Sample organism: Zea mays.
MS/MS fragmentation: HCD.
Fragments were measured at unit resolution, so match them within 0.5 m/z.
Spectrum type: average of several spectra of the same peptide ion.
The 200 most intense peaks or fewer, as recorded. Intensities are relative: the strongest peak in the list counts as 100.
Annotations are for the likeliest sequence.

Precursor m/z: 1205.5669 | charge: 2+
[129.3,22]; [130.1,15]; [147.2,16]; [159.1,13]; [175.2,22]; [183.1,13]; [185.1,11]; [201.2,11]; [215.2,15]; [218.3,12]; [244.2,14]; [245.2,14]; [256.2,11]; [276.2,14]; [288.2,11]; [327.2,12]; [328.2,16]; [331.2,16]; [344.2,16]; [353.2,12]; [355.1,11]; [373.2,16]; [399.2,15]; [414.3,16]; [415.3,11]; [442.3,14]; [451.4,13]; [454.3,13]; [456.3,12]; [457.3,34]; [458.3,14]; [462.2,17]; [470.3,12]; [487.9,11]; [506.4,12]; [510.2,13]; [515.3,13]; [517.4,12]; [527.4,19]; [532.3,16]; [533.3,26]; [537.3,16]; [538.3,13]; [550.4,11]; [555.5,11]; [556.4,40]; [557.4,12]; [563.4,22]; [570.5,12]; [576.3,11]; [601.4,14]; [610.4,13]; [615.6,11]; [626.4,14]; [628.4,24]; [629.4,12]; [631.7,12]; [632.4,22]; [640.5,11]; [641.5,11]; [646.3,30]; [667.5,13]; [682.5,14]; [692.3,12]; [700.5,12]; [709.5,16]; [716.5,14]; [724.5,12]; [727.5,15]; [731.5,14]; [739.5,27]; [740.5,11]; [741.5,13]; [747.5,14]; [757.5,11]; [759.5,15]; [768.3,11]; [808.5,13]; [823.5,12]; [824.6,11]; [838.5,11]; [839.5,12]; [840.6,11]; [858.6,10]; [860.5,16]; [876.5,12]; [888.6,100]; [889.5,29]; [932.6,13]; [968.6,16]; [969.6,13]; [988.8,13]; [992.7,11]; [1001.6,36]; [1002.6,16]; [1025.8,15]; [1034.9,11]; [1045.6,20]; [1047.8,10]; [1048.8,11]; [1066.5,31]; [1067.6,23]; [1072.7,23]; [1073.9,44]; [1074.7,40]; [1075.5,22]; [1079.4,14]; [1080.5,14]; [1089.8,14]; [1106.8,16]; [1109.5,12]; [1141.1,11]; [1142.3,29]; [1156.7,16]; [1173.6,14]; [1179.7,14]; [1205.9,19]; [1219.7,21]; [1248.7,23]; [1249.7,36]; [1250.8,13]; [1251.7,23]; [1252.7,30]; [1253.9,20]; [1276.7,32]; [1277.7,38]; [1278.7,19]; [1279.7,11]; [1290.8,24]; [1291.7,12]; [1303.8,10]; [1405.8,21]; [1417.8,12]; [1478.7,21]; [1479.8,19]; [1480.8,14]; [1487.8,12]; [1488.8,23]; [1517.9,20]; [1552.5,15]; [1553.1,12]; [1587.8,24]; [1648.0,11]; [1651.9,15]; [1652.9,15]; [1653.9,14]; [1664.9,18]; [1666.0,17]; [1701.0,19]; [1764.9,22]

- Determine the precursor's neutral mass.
  A neutral mass of 2409.119 Da follows from (m/z − 1.00728) × 2.

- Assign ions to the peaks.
  * 175.2 = y1 +R
* 276.2 = y2 +T
* 506.4 = y4 +TE
* 563.4 = y5 +G
* 692.3 = y6 +E
* 888.6 = y8 +PV
* 1001.6 = y9 +L
* 1072.7 = y10 +A
* 1219.7 = y11 +F
* 610.4 = y11²⁺
* 1290.8 = y12 +A
* 1405.8 = y13 +D
* 1651.9 = y15 +VM(+15.99)
* 1764.9 = y16 +I
* 462.2 = b4
* 533.3 = b5 +A
* 646.3 = b6 +I
* 759.5 = b7 +I
* 858.6 = b8 +V
* 515.3 = b5-H2O
* 628.4 = b6-H2O
* 1173.6 = b11-H2O
* 629.4 = b6-H2O iso1
* 889.5 = y8 iso1
* 1002.6 = y9 iso1
* 1291.7 = y12 iso1
* 1652.9 = y15 iso1

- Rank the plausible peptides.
  C(+57.02)EGDAIIVM(+15.99)DAFALPVEGTETR (confident)